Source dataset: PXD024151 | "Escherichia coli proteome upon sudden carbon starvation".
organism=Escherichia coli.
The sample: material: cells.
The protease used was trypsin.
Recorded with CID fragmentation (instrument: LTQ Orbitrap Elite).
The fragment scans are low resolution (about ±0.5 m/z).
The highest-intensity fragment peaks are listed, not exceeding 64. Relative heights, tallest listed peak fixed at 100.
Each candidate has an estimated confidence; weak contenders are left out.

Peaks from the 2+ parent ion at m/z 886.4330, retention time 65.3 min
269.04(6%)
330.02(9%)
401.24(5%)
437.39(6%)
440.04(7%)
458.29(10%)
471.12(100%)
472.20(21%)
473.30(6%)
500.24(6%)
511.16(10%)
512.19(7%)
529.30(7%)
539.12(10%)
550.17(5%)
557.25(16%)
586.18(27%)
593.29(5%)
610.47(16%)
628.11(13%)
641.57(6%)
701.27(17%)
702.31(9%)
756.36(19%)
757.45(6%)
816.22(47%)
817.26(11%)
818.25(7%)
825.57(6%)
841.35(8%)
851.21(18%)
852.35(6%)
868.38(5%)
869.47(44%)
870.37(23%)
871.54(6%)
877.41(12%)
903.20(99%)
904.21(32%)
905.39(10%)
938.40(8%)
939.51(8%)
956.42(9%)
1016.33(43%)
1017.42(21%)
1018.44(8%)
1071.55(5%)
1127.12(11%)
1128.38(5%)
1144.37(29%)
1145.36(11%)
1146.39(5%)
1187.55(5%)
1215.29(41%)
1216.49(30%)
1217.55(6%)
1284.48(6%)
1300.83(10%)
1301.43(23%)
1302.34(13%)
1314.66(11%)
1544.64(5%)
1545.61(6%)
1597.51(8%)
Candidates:
* VQTEVAQLSDDDPQAR (very strong)
Modified residues: none
Elemental formula: C72H118N22O30
Calculated mass: 1770.8384 Da
Mass error: +7.3 ppm
Cleavages seen: 11 of 15
Protein: Sensor protein QseC (qseC, Q8X524)
Protein positions: 257-272
Protein's organism: Escherichia coli
Measured neutral mass: 1770.851 Da
Residues whose order the peaks leave open: V1-Q2, T3-E4, P13-A15
Annotation: 471.12 -> y4, 903.20 -> y8, 816.22 -> y7, 869.47 -> b8, 1016.33 -> y9, 1215.29 -> y11, 904.21 -> y8 isotope, 1216.49 -> y11 isotope, 1144.37 -> y10, 586.18 -> y5, 870.37 -> b8 isotope, 1301.43 -> b12, 1017.42 -> y9 isotope, 472.20 -> y4 isotope, 756.36 -> b7, 851.21 -> b8-H2O, 701.27 -> y6, 557.25 -> b5, 1302.34 -> b12 isotope, 628.11 -> b6, 877.41 -> prec-H2O^2, 817.26 -> y7 isotope, 1314.66 -> y12, 1145.36 -> y10 isotope, 458.29 -> b4, 539.12 -> b5-H2O, 956.42 -> b9, 702.31 -> y6 isotope, 1597.51 -> b15, 841.35 -> a8, 938.40 -> b9-H2O, 529.30 -> a5, 440.04 -> b4-H2O, 757.45 -> b7 isotope, 1284.48 -> b12-NH3, 1545.61 -> y14 isotope, 1071.55 -> b10, 1544.64 -> y14